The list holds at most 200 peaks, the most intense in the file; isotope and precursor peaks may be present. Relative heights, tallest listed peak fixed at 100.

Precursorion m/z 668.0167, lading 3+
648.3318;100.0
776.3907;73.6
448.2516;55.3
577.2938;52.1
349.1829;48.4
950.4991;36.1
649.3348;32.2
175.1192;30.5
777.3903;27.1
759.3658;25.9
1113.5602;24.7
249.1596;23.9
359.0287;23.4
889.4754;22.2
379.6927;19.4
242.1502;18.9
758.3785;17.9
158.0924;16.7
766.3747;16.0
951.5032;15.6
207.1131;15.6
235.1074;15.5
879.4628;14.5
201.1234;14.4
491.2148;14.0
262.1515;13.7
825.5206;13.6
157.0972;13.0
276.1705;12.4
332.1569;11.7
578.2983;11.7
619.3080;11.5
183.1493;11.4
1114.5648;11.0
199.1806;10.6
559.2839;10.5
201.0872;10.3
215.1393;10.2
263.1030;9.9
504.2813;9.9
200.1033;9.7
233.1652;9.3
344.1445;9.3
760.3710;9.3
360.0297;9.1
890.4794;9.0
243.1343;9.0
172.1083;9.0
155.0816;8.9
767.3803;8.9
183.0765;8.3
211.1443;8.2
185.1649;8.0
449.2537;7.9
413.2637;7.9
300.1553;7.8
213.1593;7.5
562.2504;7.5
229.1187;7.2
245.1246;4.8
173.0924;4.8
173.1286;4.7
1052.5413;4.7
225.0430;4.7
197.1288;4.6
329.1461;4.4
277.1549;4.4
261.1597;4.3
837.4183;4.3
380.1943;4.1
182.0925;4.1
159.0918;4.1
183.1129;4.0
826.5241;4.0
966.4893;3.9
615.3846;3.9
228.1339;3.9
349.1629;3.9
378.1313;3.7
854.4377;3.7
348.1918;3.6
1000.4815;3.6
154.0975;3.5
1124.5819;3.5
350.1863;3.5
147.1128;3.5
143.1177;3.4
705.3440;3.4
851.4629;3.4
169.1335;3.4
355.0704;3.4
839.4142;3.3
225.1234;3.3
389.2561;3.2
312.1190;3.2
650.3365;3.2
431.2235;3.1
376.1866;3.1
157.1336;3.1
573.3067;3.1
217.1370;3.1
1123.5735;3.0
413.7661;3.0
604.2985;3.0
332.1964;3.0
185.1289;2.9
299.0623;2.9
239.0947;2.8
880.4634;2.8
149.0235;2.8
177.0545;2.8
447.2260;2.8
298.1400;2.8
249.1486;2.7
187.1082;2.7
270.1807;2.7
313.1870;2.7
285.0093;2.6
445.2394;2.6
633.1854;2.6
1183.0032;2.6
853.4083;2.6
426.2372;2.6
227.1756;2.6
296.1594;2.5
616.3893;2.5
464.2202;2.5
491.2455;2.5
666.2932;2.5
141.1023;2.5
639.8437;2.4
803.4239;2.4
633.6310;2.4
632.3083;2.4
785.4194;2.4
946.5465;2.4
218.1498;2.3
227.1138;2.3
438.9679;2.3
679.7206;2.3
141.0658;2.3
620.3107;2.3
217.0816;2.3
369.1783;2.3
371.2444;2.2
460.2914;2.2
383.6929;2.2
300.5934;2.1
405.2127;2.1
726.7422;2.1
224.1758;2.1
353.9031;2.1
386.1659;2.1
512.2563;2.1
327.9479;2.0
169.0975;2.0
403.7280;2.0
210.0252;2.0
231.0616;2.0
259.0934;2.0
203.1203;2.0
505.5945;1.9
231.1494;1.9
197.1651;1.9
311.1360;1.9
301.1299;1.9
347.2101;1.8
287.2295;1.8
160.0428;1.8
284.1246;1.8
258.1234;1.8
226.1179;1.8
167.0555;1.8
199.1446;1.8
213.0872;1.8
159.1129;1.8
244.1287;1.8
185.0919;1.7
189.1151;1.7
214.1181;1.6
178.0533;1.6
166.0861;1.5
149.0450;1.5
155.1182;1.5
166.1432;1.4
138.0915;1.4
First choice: FKLDDFIAYIQAEVSSR, 99%
Matched intensity: 73%
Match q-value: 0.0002
From protein: Threonine--tRNA ligase (thrS, A0AAW4AY27)
Location: 620-636
Species: Vibrio anguillarum
Precursor neutral mass: 2001.028 Da
Order not shown by the fragments: F1-K2
Peak labels: 157.1336 = IA-CO internal, 158.0924 = y1-NH3, 159.1129 = VS-CO internal, 169.0975 = VS-H2O internal, 172.1083 = QA-CO internal, 173.0924 = AE-CO internal, 175.1192 = y1, 183.0765 = AE-H2O internal, 185.1289 = IA internal, 187.1082 = VS internal, 200.1033 = QA internal, 201.0872 = AE internal, 201.1234 = LD-CO internal, 207.1131 = AY-CO internal, 229.1187 = LD internal, 231.0616 = DD internal, 233.1652 = FI-CO internal, 235.1074 = AY internal, 242.1502 = IQ internal, 244.1287 = b4-NH3++, 245.1246 = y2-NH3, 249.1596 = YI-CO internal, 261.1597 = FI internal, 262.1515 = y2, 263.1030 = DF internal, 276.1705 = b2, 277.1549 = YI internal, 300.1553 = AEV internal, 311.1360 = QAE-H2O internal, 313.1870 = IQA internal, 329.1461 = QAE internal, 332.1569 = y3-NH3, 332.1964 = FIA internal, 344.1445 = LDD internal, 348.1918 = IAY internal, 349.1829 = y3, 350.1863 = y3 13C, 371.2444 = b3-H2O, 376.1866 = DFI internal, 378.1313 = DDF internal, 379.6927 = y7-H2O++, 380.1943 = y7-H2O++ 13C, 383.6929 = b6++, 389.2561 = b3, 405.2127 = YIQ internal, 431.2235 = y4-NH3, 445.2394 = y8++, 447.2260 = DFIA internal, 448.2516 = y4, 449.2537 = y4 13C, 491.2148 = LDDF internal, 504.2813 = b4, 559.2839 = y5-H2O, 577.2938 = y5, 578.2983 = y5 13C, 619.3080 = b5, 620.3107 = b5 13C, 648.3318 = y6, 649.3348 = y6 13C, 650.3365 = y6 13C2, 758.3785 = y7-H2O, 759.3658 = y7-NH3, 760.3710 = y7-NH3 13C, 766.3747 = b6, 767.3803 = b6 13C, 776.3907 = y7, 777.3903 = y7 13C, 851.4629 = a7, 879.4628 = b7, 880.4634 = b7 13C, 889.4754 = y8, 890.4794 = y8 13C, 950.4991 = b8, 951.5032 = b8 13C, 1052.5413 = y9, 1113.5602 = b9, 1114.5648 = b9 13C, 1123.5735 = y10, 1124.5819 = y10 13C

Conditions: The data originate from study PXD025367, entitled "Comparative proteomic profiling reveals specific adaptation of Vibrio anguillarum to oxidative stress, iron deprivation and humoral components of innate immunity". Sample organism: Vibrio anguillarum. Enzymatic digestion was performed using trypsin. Spectra were recorded on Q Exactive using HCD fragmentation.